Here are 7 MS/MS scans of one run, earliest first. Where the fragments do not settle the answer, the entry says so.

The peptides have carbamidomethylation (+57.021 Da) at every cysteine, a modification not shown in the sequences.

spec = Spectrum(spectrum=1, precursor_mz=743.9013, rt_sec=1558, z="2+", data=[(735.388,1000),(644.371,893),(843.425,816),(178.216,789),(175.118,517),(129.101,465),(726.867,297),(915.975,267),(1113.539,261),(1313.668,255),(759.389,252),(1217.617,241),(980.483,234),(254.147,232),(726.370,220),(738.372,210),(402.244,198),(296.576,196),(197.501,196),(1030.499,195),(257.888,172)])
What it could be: {"LRSENKDIENLR": 0.90}
Fragment annotation: 175.118 -> y1; 402.244 -> y3; 644.371 -> y5; 759.389 -> y6; 1217.617 -> y10; 843.425 -> b7; 1113.539 -> y9-NH3; 735.388 -> parent-NH3++

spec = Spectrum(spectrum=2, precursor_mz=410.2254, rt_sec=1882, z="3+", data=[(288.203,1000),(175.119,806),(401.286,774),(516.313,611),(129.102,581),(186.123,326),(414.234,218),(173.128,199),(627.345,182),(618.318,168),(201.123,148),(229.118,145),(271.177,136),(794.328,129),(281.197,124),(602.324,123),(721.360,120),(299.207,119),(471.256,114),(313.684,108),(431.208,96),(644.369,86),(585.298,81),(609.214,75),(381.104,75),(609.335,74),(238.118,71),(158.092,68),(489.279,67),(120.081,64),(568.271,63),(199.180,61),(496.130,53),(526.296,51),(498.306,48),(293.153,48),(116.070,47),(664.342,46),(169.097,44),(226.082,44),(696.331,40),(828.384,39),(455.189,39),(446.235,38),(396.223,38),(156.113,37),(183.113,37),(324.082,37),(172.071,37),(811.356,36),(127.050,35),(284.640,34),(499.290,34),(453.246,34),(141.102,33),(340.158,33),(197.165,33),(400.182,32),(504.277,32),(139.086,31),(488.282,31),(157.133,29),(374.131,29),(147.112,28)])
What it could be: {"GKLDGNQDLIR": 0.99}
Fragment annotation: 175.119 -> y1; 288.203 -> y2; 401.286 -> y3; 516.313 -> y4; 644.369 -> y5; 186.123 -> b2; 299.207 -> b3; 414.234 -> b4; 471.256 -> b5; 585.298 -> b6; 293.153 -> b6++; 828.384 -> b8; 158.092 -> y1-NH3; 271.177 -> y2-NH3; 498.306 -> y4-H2O; 499.290 -> y4-NH3; 627.345 -> y5-NH3; 313.684 -> y5-H2O++; 169.097 -> b2-NH3; 281.197 -> b3-H2O; 141.102 -> b3-H2O++; 396.223 -> b4-H2O; 453.246 -> b5-H2O; 568.271 -> b6-NH3; 284.640 -> b6-NH3++; 696.331 -> b7-NH3; 811.356 -> b8-NH3; 172.071 -> internal-GN; 201.123 -> internal-LD-CO; 229.118 -> internal-LD; 400.182 -> internal-LDGN

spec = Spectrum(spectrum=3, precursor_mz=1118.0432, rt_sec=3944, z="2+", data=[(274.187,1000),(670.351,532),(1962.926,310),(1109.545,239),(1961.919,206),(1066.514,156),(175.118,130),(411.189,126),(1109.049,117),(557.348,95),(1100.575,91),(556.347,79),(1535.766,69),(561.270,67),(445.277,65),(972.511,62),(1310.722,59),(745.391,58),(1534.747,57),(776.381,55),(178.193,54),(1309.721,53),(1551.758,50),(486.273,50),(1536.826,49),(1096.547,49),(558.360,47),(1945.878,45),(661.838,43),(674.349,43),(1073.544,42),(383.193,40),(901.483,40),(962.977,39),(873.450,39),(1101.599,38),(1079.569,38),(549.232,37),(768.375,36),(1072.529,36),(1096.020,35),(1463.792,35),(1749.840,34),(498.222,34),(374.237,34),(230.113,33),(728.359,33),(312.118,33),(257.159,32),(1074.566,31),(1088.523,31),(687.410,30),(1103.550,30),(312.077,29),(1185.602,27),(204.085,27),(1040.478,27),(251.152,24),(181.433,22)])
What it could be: {"[-17.0265]-QAEVSSVPDHLTSCVRPDVR": 0.90}
Fragment annotation: 175.118 -> y1; 274.187 -> y2; 486.273 -> y4; 901.483 -> y7; 670.351 -> y11++; 1551.758 -> y13; 776.381 -> y13++; 312.118 -> b3; 411.189 -> b4; 498.222 -> b5; 1749.840 -> b16; 1961.919 -> b18; 257.159 -> y2-NH3; 1072.529 -> y9-NH3; 1185.602 -> y10-NH3; 661.838 -> y11-NH3++; 1534.747 -> y13-NH3; 383.193 -> a4; 1109.049 -> parent-H2O++; 1109.545 -> parent-NH3++; 251.152 -> internal-HL; 1962.926 -> b18 iso1

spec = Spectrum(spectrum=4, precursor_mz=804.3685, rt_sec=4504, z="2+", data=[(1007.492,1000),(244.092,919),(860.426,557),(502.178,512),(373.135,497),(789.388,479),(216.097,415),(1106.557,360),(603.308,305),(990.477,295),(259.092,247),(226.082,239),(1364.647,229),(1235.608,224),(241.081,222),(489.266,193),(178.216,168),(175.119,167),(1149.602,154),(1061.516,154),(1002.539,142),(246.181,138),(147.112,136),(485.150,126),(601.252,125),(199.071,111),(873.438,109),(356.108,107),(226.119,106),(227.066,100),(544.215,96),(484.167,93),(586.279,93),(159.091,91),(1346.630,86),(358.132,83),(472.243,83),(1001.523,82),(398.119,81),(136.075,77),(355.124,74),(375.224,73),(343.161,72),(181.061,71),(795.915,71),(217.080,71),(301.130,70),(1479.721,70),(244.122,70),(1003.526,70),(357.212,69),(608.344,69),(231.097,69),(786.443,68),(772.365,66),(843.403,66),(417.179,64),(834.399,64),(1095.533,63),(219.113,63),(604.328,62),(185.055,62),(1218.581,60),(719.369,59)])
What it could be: {"NEEEVFAWNNEVK": 0.99}
Fragment annotation: 147.112 -> y1; 246.181 -> y2; 375.224 -> y3; 489.266 -> y4; 603.308 -> y5; 789.388 -> y6; 860.426 -> y7; 1007.492 -> y8; 1106.557 -> y9; 1235.608 -> y10; 1364.647 -> y11; 244.092 -> b2; 373.135 -> b3; 502.178 -> b4; 601.252 -> b5; 357.212 -> y3-H2O; 472.243 -> y4-NH3; 586.279 -> y5-NH3; 772.365 -> y6-NH3; 843.403 -> y7-NH3; 1218.581 -> y10-NH3; 1346.630 -> y11-H2O; 226.082 -> b2-H2O; 227.066 -> b2-NH3; 355.124 -> b3-H2O; 356.108 -> b3-NH3; 484.167 -> b4-H2O; 485.150 -> b4-NH3; 216.097 -> a2; 219.113 -> internal-FA; 231.097 -> internal-EE-CO; 241.081 -> internal-EE-H2O; 259.092 -> internal-EE; 301.130 -> internal-WN; 343.161 -> internal-NEV; 544.215 -> internal-WNNE; 159.091 -> imm. W

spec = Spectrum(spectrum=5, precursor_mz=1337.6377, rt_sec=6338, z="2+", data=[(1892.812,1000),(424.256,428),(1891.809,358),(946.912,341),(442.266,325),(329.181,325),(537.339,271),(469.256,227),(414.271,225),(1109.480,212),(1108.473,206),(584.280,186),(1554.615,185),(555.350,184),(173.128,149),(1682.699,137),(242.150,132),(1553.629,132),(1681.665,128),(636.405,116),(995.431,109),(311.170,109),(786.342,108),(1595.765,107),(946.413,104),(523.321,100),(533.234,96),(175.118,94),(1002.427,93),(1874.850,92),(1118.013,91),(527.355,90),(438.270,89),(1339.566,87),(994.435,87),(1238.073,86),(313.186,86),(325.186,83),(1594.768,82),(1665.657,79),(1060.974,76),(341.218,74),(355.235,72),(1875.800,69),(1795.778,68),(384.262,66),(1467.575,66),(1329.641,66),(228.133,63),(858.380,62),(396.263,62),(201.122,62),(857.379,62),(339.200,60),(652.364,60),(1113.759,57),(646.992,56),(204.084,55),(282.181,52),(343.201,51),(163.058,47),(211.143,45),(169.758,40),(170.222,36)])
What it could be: {"TVAGIIVEPIQSEGGDNHASDDFFR": 0.99}
Fragment annotation: 175.118 -> y1; 469.256 -> y3; 584.280 -> y4; 786.342 -> y6; 857.379 -> y7; 994.435 -> y8; 1108.473 -> y9; 1553.629 -> y14; 1681.665 -> y15; 1891.809 -> y17; 946.413 -> y17++; 201.122 -> b2; 329.181 -> b4; 442.266 -> b5; 555.350 -> b6; 1002.427 -> y18-NH3++; 311.170 -> b4-H2O; 424.256 -> b5-H2O; 537.339 -> b6-H2O; 636.405 -> b7-H2O; 173.128 -> a2; 414.271 -> a5; 527.355 -> a6; 211.143 -> internal-PI; 228.133 -> internal-VAG; 242.150 -> internal-IQ; 339.200 -> internal-PIQ; 341.218 -> internal-VAGI; 355.235 -> internal-AGII; 858.380 -> y7 iso1; 1109.480 -> y9 iso1

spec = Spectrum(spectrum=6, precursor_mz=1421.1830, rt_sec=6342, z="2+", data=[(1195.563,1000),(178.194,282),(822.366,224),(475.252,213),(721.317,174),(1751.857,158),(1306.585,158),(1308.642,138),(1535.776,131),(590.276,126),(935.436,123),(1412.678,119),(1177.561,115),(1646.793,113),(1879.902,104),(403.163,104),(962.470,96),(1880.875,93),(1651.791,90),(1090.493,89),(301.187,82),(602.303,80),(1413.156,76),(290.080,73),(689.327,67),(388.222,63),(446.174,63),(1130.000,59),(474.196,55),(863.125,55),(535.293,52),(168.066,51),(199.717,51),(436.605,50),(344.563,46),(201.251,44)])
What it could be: {"AKCELSSSVQTDINLPYLTMDSSGPK": 0.99}
Fragment annotation: 301.187 -> y3; 388.222 -> y4; 475.252 -> y5; 590.276 -> y6; 721.317 -> y7; 822.366 -> y8; 935.436 -> y9; 1195.563 -> y11; 1308.642 -> y12; 1535.776 -> y14; 1751.857 -> y16; 1879.902 -> y17; 602.303 -> b5; 689.327 -> b6; 962.470 -> b9; 1306.585 -> b12; 1646.793 -> b15; 1177.561 -> y11-H2O; 1412.678 -> parent-NH3++; 290.080 -> internal-CE; 403.163 -> internal-CEL

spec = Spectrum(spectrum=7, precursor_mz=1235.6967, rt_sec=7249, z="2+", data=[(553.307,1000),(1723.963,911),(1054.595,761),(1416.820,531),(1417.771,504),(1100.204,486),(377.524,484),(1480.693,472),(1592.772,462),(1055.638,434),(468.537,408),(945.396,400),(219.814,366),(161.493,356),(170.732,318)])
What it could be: {"KGGAPAAPPPPPPPLAPPLIMENLK": 0.60}
Fragment annotation: 1054.595 -> y9; 553.307 -> b7; 1416.820 -> b16; 1723.963 -> b19

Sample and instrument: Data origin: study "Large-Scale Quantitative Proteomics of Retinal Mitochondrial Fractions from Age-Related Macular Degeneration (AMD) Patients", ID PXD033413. Sampled organism(s): Homo sapiens. The sample: material: retinal pigment epithelium, organelle-enriched fraction; clinical group: no AMD (Minnesota Grading System stage 1). Proteins were digested with trypsin. Acquired on Orbitrap Fusion Lumos.